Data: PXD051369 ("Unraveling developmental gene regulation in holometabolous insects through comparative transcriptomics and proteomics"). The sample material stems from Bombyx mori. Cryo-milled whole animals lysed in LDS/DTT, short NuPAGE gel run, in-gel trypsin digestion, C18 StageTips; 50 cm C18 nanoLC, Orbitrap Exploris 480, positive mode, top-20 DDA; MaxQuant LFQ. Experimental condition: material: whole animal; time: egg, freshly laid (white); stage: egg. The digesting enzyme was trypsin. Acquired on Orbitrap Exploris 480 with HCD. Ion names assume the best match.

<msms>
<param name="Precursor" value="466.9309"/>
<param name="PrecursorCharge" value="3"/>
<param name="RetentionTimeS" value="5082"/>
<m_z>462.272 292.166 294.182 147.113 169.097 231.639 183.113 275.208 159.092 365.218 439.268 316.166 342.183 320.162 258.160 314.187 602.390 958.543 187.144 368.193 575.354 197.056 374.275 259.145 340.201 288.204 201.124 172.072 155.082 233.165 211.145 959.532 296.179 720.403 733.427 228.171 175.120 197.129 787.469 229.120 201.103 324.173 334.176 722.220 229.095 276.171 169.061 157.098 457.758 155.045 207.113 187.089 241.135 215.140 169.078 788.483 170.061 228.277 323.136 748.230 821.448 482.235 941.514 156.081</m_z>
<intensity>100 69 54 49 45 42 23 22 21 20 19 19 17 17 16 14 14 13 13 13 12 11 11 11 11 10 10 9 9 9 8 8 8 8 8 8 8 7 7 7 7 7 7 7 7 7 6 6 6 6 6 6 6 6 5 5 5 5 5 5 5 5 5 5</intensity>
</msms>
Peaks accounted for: 147.113 -> y1 | 159.092 -> imm(W) | 275.208 -> y2 | 314.187 -> a2 | 324.173 -> b2-H2O | 342.183 -> b2 | 374.275 -> y3 | 602.390 -> y5 | 787.469 -> y7 | 941.514 -> y9-NH3 | 958.543 -> y9
Likeliest peptide: [+42.0106]-LWVGNGQDIVKK (confidence 85%)
Formula: C64H103N17O18 | Theoretical neutral mass: 1397.7667 Da | Intensity explained: 20% | Observed mass: 1397.771 Da